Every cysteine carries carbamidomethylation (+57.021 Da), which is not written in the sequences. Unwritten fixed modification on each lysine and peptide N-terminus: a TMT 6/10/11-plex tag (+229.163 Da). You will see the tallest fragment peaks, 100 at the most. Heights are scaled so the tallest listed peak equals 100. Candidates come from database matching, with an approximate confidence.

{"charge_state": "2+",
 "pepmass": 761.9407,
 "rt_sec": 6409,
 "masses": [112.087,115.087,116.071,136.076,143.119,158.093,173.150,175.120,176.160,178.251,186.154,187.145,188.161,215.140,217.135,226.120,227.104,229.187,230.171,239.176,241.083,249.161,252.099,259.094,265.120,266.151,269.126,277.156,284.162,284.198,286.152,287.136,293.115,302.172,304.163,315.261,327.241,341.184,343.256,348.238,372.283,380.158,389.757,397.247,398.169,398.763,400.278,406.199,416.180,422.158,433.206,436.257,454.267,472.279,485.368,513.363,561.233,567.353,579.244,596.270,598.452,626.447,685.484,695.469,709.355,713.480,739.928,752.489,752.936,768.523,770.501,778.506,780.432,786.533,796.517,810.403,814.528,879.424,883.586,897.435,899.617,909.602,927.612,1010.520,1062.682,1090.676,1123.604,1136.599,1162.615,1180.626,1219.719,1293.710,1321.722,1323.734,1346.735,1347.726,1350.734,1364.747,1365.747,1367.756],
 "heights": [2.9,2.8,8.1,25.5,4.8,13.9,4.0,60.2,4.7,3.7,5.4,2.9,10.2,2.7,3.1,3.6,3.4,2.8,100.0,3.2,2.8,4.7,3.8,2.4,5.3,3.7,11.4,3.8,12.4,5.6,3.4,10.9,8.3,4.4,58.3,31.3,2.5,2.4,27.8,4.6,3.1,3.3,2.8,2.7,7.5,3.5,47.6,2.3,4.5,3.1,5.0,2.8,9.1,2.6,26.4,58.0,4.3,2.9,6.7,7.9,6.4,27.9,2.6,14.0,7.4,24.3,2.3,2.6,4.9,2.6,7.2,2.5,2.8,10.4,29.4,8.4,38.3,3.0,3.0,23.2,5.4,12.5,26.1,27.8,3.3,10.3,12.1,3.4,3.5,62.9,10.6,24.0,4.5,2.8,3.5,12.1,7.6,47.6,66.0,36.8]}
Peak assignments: [(175.120, "y1"), (304.163, "y2"), (433.206, "y3"), (596.270, "y4"), (709.355, "y5"), (810.403, "y6"), (897.435, "y7"), (1010.520, "y8"), (1123.604, "y9"), (1180.626, "y10"), (343.256, "b1"), (400.278, "b2"), (513.363, "b3"), (626.447, "b4"), (713.480, "b5"), (814.528, "b6"), (927.612, "b7"), (1090.676, "b8"), (1219.719, "b9"), (158.093, "y1-17"), (286.152, "y2-18"), (287.136, "y2-17"), (416.180, "y3-17"), (579.244, "y4-17"), (879.424, "y7-18"), (1162.615, "y10-18"), (695.469, "b5-18"), (796.517, "b6-18"), (909.602, "b7-18"), (315.261, "a1"), (372.283, "a2"), (485.368, "a3"), (598.452, "a4"), (685.484, "a5"), (786.533, "a6"), (899.617, "a7"), (1062.682, "a8"), (752.936, "precursor-18^2"), (187.145, "internal-TL-28"), (215.140, "internal-TL"), (241.083, "internal-EE-18"), (249.161, "internal-LY-28"), (259.094, "internal-EE"), (265.120, "internal-YE-28"), (277.156, "internal-LY"), (284.162, "internal-IST-18"), (284.198, "internal-GII"), (293.115, "internal-YE"), (302.172, "internal-IST"), (406.199, "internal-LYE"), (422.158, "internal-YEE"), (112.087, "imm. R-17"), (136.076, "imm. Y"), (230.171, "intact tag")]
First choice: LGIISTLYEER
Match probability: 99%
Molecular formula: C66[13C]4H116N15[15N]O21
Calculated mass: 1521.8605 Da
Mass error: +4.1 ppm
Matched intensity: 72%
Backbone bonds with an ion: 10 of 10
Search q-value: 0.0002
Neutral mass: 1521.867 Da
Order taken from the database: none

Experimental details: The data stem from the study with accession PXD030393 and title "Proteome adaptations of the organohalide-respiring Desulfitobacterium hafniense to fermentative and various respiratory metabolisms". Derived from Desulfitobacterium hafniense DCB-2. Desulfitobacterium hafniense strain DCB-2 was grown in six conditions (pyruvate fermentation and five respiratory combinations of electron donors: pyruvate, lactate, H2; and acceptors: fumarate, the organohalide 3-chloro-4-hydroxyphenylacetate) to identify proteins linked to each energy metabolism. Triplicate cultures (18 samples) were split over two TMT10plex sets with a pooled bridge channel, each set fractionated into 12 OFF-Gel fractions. Conditions of this sample: strain: DCB-2; material: cells; extract: OFF-Gel peptide fraction; fraction: 02. Proteins were subjected to digestion with trypsin. The fragmentation method was HCD, and the measurements were made on Orbitrap Fusion Lumos.